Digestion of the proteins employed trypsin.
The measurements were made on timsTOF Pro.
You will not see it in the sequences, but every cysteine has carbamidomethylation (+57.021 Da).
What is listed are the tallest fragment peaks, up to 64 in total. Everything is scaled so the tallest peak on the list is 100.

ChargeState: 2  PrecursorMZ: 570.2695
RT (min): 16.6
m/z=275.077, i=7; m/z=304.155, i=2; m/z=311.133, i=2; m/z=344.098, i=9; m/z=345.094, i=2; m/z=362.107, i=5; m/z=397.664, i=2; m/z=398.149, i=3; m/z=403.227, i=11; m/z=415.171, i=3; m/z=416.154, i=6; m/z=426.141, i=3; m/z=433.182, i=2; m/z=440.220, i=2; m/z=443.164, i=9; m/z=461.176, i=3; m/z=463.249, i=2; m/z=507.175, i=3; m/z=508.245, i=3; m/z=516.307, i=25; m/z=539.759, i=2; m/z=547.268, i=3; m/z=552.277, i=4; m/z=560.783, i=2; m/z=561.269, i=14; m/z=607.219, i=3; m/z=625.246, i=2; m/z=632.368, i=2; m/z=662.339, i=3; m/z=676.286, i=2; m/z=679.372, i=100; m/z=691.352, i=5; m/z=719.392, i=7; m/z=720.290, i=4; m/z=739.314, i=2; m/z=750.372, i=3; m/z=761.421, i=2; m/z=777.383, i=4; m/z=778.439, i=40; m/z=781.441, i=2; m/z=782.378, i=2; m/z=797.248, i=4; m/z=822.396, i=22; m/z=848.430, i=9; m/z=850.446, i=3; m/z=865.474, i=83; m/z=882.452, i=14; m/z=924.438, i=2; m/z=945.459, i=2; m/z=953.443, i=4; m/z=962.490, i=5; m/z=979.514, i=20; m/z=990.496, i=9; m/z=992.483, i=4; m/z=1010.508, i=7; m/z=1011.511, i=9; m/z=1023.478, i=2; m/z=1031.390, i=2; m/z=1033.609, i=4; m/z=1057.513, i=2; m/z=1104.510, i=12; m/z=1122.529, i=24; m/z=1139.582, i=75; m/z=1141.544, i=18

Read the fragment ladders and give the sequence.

Precursor at m/z 570.2695 and 2+, hence neutral mass 1138.524 Da.

y ladder, starting at 19.018 for water plus a proton, read from the C-terminus:
y2 304.155: +285.137 = a gap (could be E + R, or V + W, in either order)
y3 403.227: +99.072 = V
y4 516.307: +113.080 = L/I
y5 679.372: +163.065 = Y
y6 778.439: +99.067 = V
y7 865.474: +87.035 = S
y8 979.514: +114.040 = N
Taking the last y ion from MH+ leaves 160.02 = C(+57.02)

b ladder, starting at 1.007 for a proton, read from the N-terminus:
b2 275.077: +274.070 = a gap (could be C(+57.02) + N, in either order)
b3 362.107: +87.030 = S
b4 461.176: +99.069 = V

Putting the steps together: CNSVYLV(285.137 Da). This is not a full sequence. L stands for leucine or isoleucine, which have the same mass.

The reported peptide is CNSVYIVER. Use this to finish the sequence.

Gap 285.137 -> ER (285.144)
Total: 1138.544 Da calculated, 1138.524 Da from the precursor.

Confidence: 99%
Labelled peaks:
275.077	b2
304.155	y2
344.098	b3-H2O
362.107	b3
403.227	y3
433.182	a4
443.164	b4-H2O
461.176	b4
463.249	internal-SVYI
516.307	y4
561.269	prec-H2O^2
607.219	b5-NH3
662.339	y5-NH3
679.372	y5
720.290	b6-NH3
761.421	y6-NH3
778.439	y6
848.430	y7-NH3
865.474	y7
962.490	y8-NH3
979.514	y8